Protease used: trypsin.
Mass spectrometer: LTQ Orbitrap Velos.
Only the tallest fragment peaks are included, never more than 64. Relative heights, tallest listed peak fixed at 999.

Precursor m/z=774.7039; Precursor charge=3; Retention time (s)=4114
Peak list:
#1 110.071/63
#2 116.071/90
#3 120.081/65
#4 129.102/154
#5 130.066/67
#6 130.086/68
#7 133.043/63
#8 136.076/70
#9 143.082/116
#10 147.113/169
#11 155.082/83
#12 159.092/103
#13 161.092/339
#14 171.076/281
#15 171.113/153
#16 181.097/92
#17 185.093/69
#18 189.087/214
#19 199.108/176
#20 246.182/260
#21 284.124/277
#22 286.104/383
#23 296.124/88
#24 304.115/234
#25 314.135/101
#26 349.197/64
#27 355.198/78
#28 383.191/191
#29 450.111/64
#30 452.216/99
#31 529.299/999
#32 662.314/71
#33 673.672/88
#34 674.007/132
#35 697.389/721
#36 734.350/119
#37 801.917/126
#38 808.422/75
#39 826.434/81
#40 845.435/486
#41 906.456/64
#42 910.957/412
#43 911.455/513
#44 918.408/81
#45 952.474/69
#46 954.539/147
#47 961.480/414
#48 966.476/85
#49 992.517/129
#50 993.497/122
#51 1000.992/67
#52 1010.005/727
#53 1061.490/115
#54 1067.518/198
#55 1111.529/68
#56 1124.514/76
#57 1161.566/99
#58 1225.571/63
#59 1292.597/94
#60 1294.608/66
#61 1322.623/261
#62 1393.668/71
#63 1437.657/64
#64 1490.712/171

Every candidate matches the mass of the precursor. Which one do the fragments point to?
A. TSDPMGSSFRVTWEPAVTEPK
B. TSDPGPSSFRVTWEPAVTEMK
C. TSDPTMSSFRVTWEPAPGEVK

Choice C (TSDPTMSSFRVTWEPAPGEVK).

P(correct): 0.99
Fragment annotation:
  147.113 y1
  246.182 y2
  529.299 y5
  697.389 y7
  349.197 y7^2+
  826.434 y8
  801.917 y14^2+
  845.435 y15^2+
  910.957 y16^2+
  961.480 y17^2+
  1010.005 y18^2+
  673.672 y18^3+
  1067.518 y19^2+
  189.087 b2
  304.115 b3
  129.102 y1-H2O
  130.086 y1-NH3
  808.422 y8-H2O
  952.474 y17-H2O^2+
  1000.992 y18-H2O^2+
  171.076 b2-H2O
  286.104 b3-H2O
  1292.597 b12-H2O
  161.092 a2
  1161.566 parent^2+
  155.082 internal PG
  171.113 internal PT-CO
  181.097 internal PT-H2O
  199.108 internal PT
  284.124 internal PGE
  296.124 internal DPT-H2O
  314.135 internal DPT
  383.191 internal PGEV
  452.216 internal PAPGE
  120.081 imm(F)
  159.092 imm(W)
  674.007 y18^3+ isotope
  911.455 y16^2+ isotope